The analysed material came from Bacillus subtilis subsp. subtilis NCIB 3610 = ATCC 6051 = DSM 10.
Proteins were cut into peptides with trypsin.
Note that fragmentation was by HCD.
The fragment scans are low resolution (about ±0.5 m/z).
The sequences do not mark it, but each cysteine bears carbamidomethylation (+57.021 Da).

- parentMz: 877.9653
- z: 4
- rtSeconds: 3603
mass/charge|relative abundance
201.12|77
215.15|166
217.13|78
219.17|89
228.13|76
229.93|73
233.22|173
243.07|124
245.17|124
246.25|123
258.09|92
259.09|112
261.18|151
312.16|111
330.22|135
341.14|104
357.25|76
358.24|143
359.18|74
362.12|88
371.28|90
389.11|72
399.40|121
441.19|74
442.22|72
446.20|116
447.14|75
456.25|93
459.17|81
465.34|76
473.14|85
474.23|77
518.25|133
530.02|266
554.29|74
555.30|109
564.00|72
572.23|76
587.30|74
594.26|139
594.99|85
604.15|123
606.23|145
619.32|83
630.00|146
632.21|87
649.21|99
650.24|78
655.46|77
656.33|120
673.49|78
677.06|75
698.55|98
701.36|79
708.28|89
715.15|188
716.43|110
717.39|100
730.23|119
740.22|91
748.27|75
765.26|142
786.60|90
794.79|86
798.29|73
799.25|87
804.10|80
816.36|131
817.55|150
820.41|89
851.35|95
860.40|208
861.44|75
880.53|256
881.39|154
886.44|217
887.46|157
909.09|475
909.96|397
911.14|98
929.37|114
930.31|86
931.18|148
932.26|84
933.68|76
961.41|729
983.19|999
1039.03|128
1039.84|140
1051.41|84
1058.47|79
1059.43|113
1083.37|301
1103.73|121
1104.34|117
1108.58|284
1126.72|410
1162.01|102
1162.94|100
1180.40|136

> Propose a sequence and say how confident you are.
1. NDKPFITLEEASSLFGPLTHGRPDPLTESIVK (prob. 99%)

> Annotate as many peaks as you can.
909.09: y17^2+, 880.53: y16^2+, 886.44: y8, 887.46: y8 M+1, 630.00: b11^2+, 358.24: b3 or b6^2+, 594.26: b10^2+, 816.36: b7, 1039.03: y19^2+, 446.20: y4, 929.37: b8, 341.14: b3-NH3 or y3-H2O, 930.31: b8 M+1, 1058.47: b9, 673.49: b12^2+, 655.46: y18^3+, 465.34: b8^2+, 229.93: b2, 798.29: b7-H2O

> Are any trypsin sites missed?
Count: 0.

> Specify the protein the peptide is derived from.
Uncharacterized HTH-type transcriptional regulator YuxN (yuxN, P40950), residues 193 to 224.